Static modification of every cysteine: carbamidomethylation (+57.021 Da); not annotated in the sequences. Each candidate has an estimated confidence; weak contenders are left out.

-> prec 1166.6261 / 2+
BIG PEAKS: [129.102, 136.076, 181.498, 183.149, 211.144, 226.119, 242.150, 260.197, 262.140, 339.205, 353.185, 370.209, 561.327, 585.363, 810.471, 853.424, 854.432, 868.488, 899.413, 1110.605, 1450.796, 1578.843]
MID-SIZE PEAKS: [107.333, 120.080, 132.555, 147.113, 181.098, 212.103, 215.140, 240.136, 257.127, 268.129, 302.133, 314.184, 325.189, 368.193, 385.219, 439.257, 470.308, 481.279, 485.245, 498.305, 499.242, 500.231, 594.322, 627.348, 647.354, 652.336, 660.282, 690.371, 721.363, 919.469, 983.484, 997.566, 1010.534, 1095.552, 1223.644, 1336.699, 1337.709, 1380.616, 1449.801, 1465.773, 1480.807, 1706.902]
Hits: {"KNAALEQLQLQLEYETAELK": 0.99}
Formula: C103H170N26O35; Monoisotopic mass: 2331.2322 Da; Precursor error: +2.3 ppm; Bonds covered: 12 of 19; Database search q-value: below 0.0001; From protein: Uncharacterized protein (TGME49_308860, A0A125YYN9); Taxon: Toxoplasma gondii; Neutral mass: 2331.238 Da; Stretches of unproven order: K1-A3, Q7-L8, L10-Q11, L12-E13, T16-E18
Explained peaks: y1-H2O (129.10), immonium Y (136.08), y1 (147.11), b2-NH3 (226.12), int(NAA) (257.13), y2 (260.20), int(ETA) (302.13), b3 (314.18), b4-NH3 (368.19), int(QLQ) (370.21), b4 (385.22), a5 (470.31), b5-NH3 (481.28), b5 (498.31), y5 (561.33), b6 (627.35), y6 (690.37), y7 (853.42), y7 isotope (854.43), b8 (868.49), y9 (1095.55), y11 (1336.70), y11 isotope (1337.71)

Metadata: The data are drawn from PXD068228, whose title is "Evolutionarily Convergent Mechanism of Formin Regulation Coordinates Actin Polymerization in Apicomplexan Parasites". Sampled organism(s): Toxoplasma gondii ME49. Recorded for this sample: strain: ME49; extract: in-gel tryptic digest. Cleaved with trypsin. Source instrument: Orbitrap Eclipse.